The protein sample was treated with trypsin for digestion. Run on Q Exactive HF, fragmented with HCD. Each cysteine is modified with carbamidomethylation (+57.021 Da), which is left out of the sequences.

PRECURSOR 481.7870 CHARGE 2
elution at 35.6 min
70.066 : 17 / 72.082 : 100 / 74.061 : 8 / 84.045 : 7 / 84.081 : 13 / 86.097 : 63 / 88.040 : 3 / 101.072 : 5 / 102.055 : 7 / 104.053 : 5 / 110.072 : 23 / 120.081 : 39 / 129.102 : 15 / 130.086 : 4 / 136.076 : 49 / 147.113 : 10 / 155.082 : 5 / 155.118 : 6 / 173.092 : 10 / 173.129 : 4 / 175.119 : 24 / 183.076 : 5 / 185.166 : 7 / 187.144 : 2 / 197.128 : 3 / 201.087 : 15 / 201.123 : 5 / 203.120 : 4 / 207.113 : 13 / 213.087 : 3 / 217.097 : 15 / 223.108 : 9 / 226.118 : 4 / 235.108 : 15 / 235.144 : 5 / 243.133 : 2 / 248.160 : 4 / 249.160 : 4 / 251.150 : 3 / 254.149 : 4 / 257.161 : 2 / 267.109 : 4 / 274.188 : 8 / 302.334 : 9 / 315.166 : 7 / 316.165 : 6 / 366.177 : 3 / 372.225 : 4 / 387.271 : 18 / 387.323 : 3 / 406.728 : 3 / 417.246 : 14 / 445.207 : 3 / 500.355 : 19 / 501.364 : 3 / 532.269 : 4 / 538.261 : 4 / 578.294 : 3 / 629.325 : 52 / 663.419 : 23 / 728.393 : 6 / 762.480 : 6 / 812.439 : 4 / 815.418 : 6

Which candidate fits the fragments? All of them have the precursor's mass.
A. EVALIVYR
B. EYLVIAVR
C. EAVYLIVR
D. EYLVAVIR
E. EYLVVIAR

EAVYLIVR, choice C.

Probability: 0.99
Labelled peaks:
72.082: imm. V
84.045: imm. E-H2O
86.097: imm. L/I
102.055: a1
136.076: imm. Y
173.092: a2
175.119: y1
183.076: b2-H2O
201.087: b2
257.161: y2-NH3
274.188: y2
387.271: y3
445.207: b4-H2O
500.355: y4
663.419: y5
762.480: y6